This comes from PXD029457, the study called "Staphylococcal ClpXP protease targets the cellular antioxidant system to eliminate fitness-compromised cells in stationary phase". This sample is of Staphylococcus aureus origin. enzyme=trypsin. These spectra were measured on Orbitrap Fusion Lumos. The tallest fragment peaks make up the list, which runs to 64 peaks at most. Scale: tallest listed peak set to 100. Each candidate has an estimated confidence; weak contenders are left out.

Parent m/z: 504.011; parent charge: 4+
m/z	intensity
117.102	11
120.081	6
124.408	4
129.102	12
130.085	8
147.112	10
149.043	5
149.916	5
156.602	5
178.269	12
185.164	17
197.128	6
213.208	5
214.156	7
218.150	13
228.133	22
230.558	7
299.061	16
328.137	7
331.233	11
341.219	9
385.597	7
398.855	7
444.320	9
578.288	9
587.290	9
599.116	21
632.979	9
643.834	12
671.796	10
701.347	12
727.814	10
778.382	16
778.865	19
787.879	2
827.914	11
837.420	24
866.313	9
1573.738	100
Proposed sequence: VQLVGDDLFVTNTEILAK and a calcium ion in place of two protons (+37.947 Da), position not fixed by the fragments 90%
Neutral mass: 2012.015 Da
Identified fragments:
mz,ion
147.11,y1
218.15,y2
331.23,y3
444.32,y4
587.29,y10²⁺
643.83,y11²⁺
701.35,y12²⁺
1573.74,y14
228.13,b2
341.22,b3
129.10,y1-H2O
130.09,y1-NH3
578.29,y10-H2O²⁺
778.87,y14-NH3²⁺
827.91,y15-H2O²⁺
120.08,imm. F